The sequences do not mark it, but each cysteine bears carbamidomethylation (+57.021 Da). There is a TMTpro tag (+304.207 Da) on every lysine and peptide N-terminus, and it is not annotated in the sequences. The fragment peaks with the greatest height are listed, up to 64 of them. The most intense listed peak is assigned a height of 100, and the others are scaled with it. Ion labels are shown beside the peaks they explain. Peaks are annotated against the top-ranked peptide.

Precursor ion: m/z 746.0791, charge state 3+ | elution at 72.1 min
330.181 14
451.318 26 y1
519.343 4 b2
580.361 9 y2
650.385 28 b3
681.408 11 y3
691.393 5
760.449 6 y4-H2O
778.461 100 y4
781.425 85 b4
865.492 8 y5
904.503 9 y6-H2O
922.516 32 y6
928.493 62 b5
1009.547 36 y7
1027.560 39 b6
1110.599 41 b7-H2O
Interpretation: TLMMFVTVSGSPTEK [99%]
Modified residues: only the fixed ones; Elemental formula: C87[13C]14H168N18[15N]4O29S2; Calculated mass: 2235.2140 Da; Mass error: +0.7 ppm; Share of listed intensity explained: 96%; Backbone bonds with an ion: 12 of 14; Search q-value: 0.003; Source protein: LRP chaperone MESD (MESD, Q14696); Residues: 113-127

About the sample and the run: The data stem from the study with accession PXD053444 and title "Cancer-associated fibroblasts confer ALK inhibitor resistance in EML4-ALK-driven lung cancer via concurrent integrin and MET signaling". The biological source of the sample is Homo sapiens. The sample: run type: fraction series; extract: whole proteome (no phospho-enrichment); tmt channels: vehicle (DMSO) or ALK inhibitor (AL1), monoculture or coculture with fibroblasts, 4 replicates each; fraction: 06. enzyme=trypsin. Instrument for these spectra: Q Exactive.